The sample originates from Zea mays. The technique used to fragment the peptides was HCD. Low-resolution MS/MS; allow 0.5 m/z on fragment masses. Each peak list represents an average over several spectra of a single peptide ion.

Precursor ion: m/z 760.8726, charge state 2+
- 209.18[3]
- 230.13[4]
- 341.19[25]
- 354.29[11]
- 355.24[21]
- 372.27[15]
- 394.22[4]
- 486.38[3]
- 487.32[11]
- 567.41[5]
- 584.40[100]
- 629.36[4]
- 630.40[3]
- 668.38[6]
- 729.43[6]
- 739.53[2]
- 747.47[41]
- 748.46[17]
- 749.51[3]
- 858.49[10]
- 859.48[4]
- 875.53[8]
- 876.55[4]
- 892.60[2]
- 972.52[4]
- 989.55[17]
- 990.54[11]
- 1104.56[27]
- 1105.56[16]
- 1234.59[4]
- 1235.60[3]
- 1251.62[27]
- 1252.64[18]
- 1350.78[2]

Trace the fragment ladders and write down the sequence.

The precursor is at m/z 760.8726, its charge is 2+, and its neutral mass is 1519.731 Da.

y-ion ladder, read starting at the C-terminus, from H2O plus a proton (19.018):
y(n) 372.27: +353.25 = an unassigned stretch
y(n) 487.32: +115.05 = D
y(n) 584.40: +97.08 = P
y(n) 747.47: +163.07 = Y
y(n) 875.53: +128.06 = K/Q
y(n) 989.55: +114.02 = N
y(n) 1104.56: +115.01 = D
y(n) 1251.62: +147.06 = F
y(n) 1350.78: +99.16 = V
Last y -> MH+ (whole peptide): 169.96 = a gap, perhaps A + V, or G + L/I

That gives [gap 169.96]VFDN(K/Q)YPD[gap 353.25]; these steps do not settle the rest.

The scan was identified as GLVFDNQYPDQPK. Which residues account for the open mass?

- GL: calculated 170.106, observed 169.96
- QPK: calculated 353.206, observed 353.25
Whole peptide: calculated 1519.731 Da, measured 1519.731.

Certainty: 0.99
Peak annotations:
ion	m/z
y3-H2O	354.29
y3-NH3	355.24
y3	372.27
y8-H2O++	486.38
y4	487.32
y5-NH3	567.41
y5	584.40
b6-NH3	629.36
y6-H2O	729.43
y6	747.47
y6 13C	748.46
y7-NH3	858.49
y7-NH3 13C	859.48
y7	875.53
y7 13C	876.55
y8-NH3	972.52
y8	989.55
y8 13C	990.54
y9	1104.56
y9 13C	1105.56
y10-NH3	1234.59
y10-NH3 13C	1235.60
y10	1251.62
y10 13C	1252.64
y11	1350.78